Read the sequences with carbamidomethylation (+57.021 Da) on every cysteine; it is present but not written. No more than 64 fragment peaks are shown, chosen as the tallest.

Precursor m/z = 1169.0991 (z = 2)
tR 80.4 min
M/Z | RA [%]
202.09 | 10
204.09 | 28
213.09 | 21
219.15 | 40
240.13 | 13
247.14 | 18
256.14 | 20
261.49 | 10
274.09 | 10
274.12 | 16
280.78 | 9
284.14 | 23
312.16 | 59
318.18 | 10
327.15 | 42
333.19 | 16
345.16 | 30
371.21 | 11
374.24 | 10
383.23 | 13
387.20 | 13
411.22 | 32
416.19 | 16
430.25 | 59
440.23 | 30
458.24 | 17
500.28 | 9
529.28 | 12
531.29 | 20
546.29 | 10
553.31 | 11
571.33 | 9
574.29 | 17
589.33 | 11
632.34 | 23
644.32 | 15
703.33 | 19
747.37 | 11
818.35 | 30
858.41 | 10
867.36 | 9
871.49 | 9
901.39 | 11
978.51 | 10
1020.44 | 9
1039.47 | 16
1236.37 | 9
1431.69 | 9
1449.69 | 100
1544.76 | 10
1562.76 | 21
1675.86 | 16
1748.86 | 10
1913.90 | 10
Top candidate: FVASWALLPDVVYEDTTPWK (confidence 98%)
Modified residues: none | Chemical formula: C113H161N23O31 | Explained intensity: 61% | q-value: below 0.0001 | Protein's organism: Homo sapiens | Precursor neutral mass: 2336.184 Da | Stretches of unproven order: F1-V2, S4-A6, P9-V12, Y13-E14, W19-K20
Fragment assignments: 219.15 [a2]; 247.14 [b2]; 312.16 [int. PDV]; 318.18 [b3]; 327.15 [int. ASW-H2O]; 333.19 [y2]; 345.16 [int. ASW]; 371.21 [int. WAL]; 387.20 [b4-H2O]; 411.22 [int. PDVV]; 416.19 [int. ASWA]; 430.25 [y3]; 458.24 [int. SWAL]; 531.29 [y4]; 574.29 [int. PDVVY]; 632.34 [y5]; 644.32 [b6-H2O]; 703.33 [int. PDVVYE]; 747.37 [y6]; 858.41 [y7-H2O]; 1039.47 [y8]; 1431.69 [y12-H2O]; 1449.69 [y12]; 1544.76 [y13-H2O]; 1675.86 [y14]

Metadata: The sample was sourced from Homo sapiens. Enzyme: trypsin. For these measurements the instrument was Q Exactive HF.